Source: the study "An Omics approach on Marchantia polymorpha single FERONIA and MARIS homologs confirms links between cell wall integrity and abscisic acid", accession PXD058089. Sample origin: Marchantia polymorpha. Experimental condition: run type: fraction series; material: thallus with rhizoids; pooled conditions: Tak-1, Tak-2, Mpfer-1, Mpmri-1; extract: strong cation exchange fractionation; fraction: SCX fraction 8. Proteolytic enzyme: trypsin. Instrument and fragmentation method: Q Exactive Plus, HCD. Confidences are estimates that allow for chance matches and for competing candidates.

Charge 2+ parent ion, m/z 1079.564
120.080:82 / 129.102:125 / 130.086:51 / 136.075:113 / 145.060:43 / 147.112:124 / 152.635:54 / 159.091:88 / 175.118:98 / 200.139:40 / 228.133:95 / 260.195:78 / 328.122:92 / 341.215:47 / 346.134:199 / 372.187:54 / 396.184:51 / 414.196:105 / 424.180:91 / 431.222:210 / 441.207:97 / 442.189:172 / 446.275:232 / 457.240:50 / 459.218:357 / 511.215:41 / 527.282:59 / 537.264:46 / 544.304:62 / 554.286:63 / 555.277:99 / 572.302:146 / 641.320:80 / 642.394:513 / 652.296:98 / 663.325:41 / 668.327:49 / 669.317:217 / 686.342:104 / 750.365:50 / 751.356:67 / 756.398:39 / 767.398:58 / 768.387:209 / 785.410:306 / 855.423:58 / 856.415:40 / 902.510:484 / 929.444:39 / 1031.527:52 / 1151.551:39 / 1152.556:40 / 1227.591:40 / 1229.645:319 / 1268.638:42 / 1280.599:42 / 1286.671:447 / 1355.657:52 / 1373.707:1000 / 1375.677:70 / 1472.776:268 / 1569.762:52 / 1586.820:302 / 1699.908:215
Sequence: SGSNILNVSGPTEPYPVWLK - high, 99%
PTMs: none
Formula: C99H152N24O30
Calculated mass: 2157.1106 Da
Bond coverage: 13 of 19
Source protein: Rieske domain-containing protein (Mp_4g21140, A0AAF6BC78)
Location: 270-289
Species: Marchantia polymorpha
Precursor neutral mass: 2157.113 Da
Residues the ladder does not order: S1-G2, S3-N4, P11-E13, P14-Y15, P16-V17
Interpreted peaks: 129.10 = y_1-H2O | 130.09 = y_1-NH3 | 136.08 = immonium Y | 145.06 = b_2 | 147.11 = y_1 | 159.09 = immonium W | 200.14 = NI-CO internal | 228.13 = NI internal | 260.20 = y_2 | 328.12 = b_4-H2O | 341.22 = NIL internal | 346.13 = b_4 | 372.19 = GSNI internal | 431.22 = a_5 | 441.21 = b_5-H2O | 442.19 = b_5-NH3 | 446.28 = y_3 | 457.24 = PYPV internal | 459.22 = b_5 | 544.30 = a_6 | 554.29 = b_6-H2O | 555.28 = b_6-NH3 | 572.30 = b_6 | 642.39 = y_5 | 668.33 = b_7-H2O | 669.32 = b_7-NH3 | 686.34 = b_7 | 767.40 = b_8-H2O | 768.39 = b_8-NH3 | 785.41 = b_8 | 855.42 = b_9-NH3 | 902.51 = y_7 | 1229.65 = y_10 | 1286.67 = y_11 | 1373.71 = y_12 | 1472.78 = y_13 | 1586.82 = y_14 | 1699.91 = y_15